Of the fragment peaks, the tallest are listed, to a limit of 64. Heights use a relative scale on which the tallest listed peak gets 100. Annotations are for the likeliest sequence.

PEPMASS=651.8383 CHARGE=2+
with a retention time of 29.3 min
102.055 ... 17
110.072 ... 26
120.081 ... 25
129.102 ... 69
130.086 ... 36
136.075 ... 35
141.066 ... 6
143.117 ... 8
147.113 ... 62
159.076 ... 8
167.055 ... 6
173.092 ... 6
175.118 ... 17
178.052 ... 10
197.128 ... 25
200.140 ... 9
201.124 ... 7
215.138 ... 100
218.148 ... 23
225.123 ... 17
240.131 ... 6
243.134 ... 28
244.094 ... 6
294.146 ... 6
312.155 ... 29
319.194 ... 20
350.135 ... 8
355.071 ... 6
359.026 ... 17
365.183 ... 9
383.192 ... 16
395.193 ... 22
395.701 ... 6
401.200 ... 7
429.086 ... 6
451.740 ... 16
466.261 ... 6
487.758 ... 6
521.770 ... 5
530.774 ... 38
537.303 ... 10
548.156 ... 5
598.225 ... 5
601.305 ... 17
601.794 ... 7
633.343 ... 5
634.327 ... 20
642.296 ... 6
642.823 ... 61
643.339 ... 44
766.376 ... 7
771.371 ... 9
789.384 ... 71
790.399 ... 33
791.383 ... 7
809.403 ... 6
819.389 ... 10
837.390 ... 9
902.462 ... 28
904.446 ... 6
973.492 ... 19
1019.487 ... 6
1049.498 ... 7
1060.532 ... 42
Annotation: [(215.138, "a2"), (789.384, "y7"), (129.102, "y1-18"), (147.113, "y1"), (642.823, "precursor-18^2+"), (1060.532, "y10"), (530.774, "y10^2+"), (130.086, "y1-17"), (312.155, "b3-18"), (243.134, "b2"), (902.462, "y8"), (110.072, "H immonium"), (120.081, "F immonium"), (218.148, "y2"), (395.193, "y7^2+"), (319.194, "y3"), (634.327, "y6-18"), (973.492, "y9"), (102.055, "a1"), (225.123, "b2-18"), (451.740, "y8^2+"), (383.192, "b4-18"), (819.389, "b8-18"), (537.303, "y5"), (837.390, "b8"), (771.371, "y7-18"), (200.140, "y2-18"), (159.076, "int SA"), (766.376, "b7"), (201.124, "y2-17"), (401.200, "b4"), (466.261, "y4"), (141.066, "int SA-18"), (173.092, "int TA"), (521.770, "y10-18^2+"), (633.343, "b6-18")]
Proposed peptide: ELSALHDAFTAK
Estimated confidence: 99%
Mods: none; Formula: C58H91N15O19; Precursor error: +0.4 ppm; Bond coverage: 9 of 11; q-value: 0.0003; Source protein: UPF0358 protein YlaN (ylaN, O07638); Location: 82-93; Taxon: Bacillus subtilis; Precursor neutral mass: 1301.662 Da

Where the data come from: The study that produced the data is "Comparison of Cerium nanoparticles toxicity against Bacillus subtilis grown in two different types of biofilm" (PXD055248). Sample organism: Bacillus subtilis. Experimental condition: strain: NCIB3610. The enzyme used for digestion was trypsin. The instrument was Q Exactive.